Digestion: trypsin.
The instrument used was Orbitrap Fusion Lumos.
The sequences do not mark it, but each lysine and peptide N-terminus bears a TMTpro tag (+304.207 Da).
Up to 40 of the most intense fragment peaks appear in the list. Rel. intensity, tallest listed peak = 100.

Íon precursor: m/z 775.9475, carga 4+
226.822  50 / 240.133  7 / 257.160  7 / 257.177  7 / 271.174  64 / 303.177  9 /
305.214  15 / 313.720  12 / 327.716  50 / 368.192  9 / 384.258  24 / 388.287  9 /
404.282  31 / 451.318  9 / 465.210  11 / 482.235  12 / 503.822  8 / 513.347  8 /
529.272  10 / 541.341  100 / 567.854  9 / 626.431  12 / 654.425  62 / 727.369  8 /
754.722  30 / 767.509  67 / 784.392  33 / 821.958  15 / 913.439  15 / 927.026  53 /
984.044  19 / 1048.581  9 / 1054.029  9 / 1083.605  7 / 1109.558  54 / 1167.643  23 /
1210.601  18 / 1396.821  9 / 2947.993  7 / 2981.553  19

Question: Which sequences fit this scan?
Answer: VHIIPAAQNPLKTPVEGPTPEQR
Reliability: very strong, 99%

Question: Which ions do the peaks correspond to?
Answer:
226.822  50 ? / 240.133  7 PAA internal / 257.160  7 ? / 257.177  7 ? / 271.174  64 b2++ / 303.177  9 y2+ /
305.214  15 tag ion / 313.720  12 ? / 327.716  50 b3++ / 368.192  9 PAAQ internal / 384.258  24 b4++ / 388.287  9 ? /
404.282  31 b1+ / 451.318  9 ? / 465.210  11 ? / 482.235  12 PAAQN internal / 503.822  8 b7++ / 513.347  8 a2+ /
529.272  10 y4+ / 541.341  100 b2+ / 567.854  9 b8++ / 626.431  12 a3+ / 654.425  62 b3+ / 727.369  8 y6+ /
754.722  30 ? / 767.509  67 b4+ / 784.392  33 y7+ / 821.958  15 y12++ / 913.439  15 y8+ / 927.026  53 y14++ /
984.044  19 y15++ / 1048.581  9 ? / 1054.029  9 ? / 1083.605  7 ? / 1109.558  54 y10+ / 1167.643  23 y19++ /
1210.601  18 y11+ / 1396.821  9 ? / 2947.993  7 ? / 2981.553  19 ?